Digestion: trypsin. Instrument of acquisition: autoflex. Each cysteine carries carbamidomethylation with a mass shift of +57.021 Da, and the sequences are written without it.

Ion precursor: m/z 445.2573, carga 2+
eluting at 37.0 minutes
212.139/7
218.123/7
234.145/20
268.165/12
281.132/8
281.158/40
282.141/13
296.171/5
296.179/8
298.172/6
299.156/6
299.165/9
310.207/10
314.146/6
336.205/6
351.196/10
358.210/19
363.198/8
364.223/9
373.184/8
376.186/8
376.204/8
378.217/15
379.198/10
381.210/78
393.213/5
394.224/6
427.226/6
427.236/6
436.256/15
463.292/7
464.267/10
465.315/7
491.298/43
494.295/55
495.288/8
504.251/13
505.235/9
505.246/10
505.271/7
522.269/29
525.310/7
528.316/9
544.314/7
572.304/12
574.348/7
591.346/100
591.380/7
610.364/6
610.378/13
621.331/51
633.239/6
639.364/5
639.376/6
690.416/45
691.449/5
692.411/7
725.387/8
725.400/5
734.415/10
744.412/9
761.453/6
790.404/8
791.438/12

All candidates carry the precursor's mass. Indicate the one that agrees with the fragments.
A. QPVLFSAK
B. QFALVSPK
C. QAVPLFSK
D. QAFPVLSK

Candidate C.

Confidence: almost certain
Peak identities: 234.145 (y2); 268.165 (int(AVP)); 281.158 (b3-H2O); 282.141 (b3-NH3); 296.179 (y5(2+)); 358.210 (int(PLF)); 363.198 (y3-H2O); 378.217 (b4-H2O); 379.198 (b4-NH3); 381.210 (y3); 436.256 (precursor-H2O(2+)); 491.298 (b5-H2O); 494.295 (y4); 591.346 (y5); 690.416 (y6); 725.400 (b7-H2O); 761.453 (y7)